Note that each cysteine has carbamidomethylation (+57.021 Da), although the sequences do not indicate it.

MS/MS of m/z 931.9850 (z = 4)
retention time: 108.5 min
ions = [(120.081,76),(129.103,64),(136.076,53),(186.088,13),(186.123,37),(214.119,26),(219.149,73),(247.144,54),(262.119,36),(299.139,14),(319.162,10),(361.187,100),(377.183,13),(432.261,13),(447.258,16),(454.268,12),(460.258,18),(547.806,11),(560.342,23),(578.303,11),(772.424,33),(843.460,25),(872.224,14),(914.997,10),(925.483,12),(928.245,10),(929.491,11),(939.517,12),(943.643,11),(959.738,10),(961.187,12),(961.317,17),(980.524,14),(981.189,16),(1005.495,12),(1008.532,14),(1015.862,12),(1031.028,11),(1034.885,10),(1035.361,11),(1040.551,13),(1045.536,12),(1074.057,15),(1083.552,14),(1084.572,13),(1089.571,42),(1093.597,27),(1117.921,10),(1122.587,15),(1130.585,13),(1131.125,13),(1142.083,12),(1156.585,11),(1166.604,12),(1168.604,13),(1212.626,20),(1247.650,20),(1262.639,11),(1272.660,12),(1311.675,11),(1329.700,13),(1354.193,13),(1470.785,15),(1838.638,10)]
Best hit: VFNVYYNGYYVEKKFSKEFLIHIAPDLKNSV - 90%
Modified residues: none
Calculated mass: 3723.9341 Da
Precursor mass error: -6.2 ppm
Intensity explained: 52%
Backbone bonds with an ion: 11 of 30
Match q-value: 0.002
Residues whose order the peaks leave open: V1-F2, N7-I21, H22-I23, P25-D26, N29-V31
Peak annotations: 361.187 b3; 120.081 Imm-F; 219.149 a2; 247.144 b2; 136.076 Imm-Y; 186.123 internal-NV-CO; 262.119 internal-FN; 772.424 y7; 1093.597 y10; 214.119 internal-NV; 843.460 y8; 560.342 y5; 460.258 b4; 447.258 y4; 980.524 y25 3+; 432.261 a4; 377.183 internal-NVY; 939.517 y9-NH3; 454.268 internal-PDLK; 1034.885 y26 3+; 319.162 y3

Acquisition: The proteins were cleaved with Asp-N. Instrument: Orbitrap Exploris 480; fragmentation: HCD.